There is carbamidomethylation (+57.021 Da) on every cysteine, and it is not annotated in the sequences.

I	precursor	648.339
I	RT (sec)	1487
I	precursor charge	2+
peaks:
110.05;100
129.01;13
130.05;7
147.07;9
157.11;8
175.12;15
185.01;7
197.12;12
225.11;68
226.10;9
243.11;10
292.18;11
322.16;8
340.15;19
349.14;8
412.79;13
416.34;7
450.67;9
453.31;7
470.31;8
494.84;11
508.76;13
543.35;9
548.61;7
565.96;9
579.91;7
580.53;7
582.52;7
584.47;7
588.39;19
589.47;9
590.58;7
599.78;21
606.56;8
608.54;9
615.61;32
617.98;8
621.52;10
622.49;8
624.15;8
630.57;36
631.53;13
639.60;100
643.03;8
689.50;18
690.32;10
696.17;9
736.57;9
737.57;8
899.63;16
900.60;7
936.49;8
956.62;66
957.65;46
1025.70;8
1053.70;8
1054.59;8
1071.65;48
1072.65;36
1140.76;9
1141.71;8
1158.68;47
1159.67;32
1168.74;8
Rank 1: SHDLLEAGAQVR - probable
Molecular formula: C54H90N18O19
Calculated mass: 1294.6630 Da
Cleavages seen: 4 of 11
Protein: Uncharacterized protein (TGME49_285140, S8F519)
Precursor neutral mass: 1294.663 Da
Fragment matches: 110.05 = immonium H | 157.11 = y1-H2O | 175.12 = y1 | 197.12 = a2 | 225.11 = b2 | 322.16 = b3-H2O | 340.15 = b3 | 453.31 = b4 | 584.47 = y6-NH3 | 639.60 = precursor-H2O²⁺ | 956.62 = y9 | 957.65 = y9 iso1 | 1054.59 = y10-NH3 | 1071.65 = y10 | 1072.65 = y10 iso1

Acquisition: Organism of origin: Toxoplasma gondii. The proteins had been digested by trypsin. Source instrument: Orbitrap Eclipse. Expect fragment mass errors of up to 0.5 m/z.